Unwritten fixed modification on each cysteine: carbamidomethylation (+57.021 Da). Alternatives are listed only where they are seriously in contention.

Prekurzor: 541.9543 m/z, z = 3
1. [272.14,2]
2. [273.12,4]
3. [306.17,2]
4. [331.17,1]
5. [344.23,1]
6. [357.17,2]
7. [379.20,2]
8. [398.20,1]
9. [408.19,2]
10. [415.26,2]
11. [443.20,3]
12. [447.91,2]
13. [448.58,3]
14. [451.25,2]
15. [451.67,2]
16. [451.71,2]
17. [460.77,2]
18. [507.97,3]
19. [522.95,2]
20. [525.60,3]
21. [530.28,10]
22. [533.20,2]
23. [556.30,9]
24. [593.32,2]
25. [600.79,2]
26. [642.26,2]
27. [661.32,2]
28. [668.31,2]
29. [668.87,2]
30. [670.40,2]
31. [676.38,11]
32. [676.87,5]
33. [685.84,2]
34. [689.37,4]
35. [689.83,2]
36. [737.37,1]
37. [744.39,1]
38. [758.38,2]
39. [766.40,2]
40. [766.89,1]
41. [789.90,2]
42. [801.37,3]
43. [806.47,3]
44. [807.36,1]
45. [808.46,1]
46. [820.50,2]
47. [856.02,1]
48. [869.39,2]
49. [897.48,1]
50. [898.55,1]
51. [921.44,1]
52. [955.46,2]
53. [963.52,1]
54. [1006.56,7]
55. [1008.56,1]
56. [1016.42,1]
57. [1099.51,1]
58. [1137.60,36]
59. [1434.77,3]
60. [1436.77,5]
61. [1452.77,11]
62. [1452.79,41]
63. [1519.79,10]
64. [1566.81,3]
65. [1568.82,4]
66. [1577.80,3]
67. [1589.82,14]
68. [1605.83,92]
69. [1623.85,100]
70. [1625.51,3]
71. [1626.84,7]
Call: GNTK[hydroxyisobutyryl]MSIHLIHMR (probable)
Calculated mass: 1622.8385 Da
Explained intensity: 47%
Bond coverage: 8 of 12
Source protein: HIG1 domain family member 1A, mitochondrial (Higd1a, Q9JLR9)
Location: 52-64
Measured neutral mass: 1622.841 Da
Residues whose order the peaks leave open: S6-H8, I10-H11, M12-R13
Fragment matches: 273.12 b3, 306.17 y2, 522.95 y12^3, 556.30 y4, 676.38 y10^2, 801.37 b7-17, 955.46 b8, 1006.56 y8, 1137.60 y9, 1434.77 y11-18, 1452.79 y11, 1566.81 y12, 1623.85 parent

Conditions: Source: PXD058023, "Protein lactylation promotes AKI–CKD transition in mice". The biological source of the sample is Mus musculus. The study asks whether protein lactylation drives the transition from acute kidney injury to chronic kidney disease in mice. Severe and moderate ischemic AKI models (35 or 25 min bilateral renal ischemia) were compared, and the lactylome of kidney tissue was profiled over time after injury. Sample details: material: kidney. Peptides were produced with trypsin as the protease. The instrument used was timsTOF Pro. Multiply charged fragments may be listed at their singly charged m/z, since the data were charge-deconvoluted.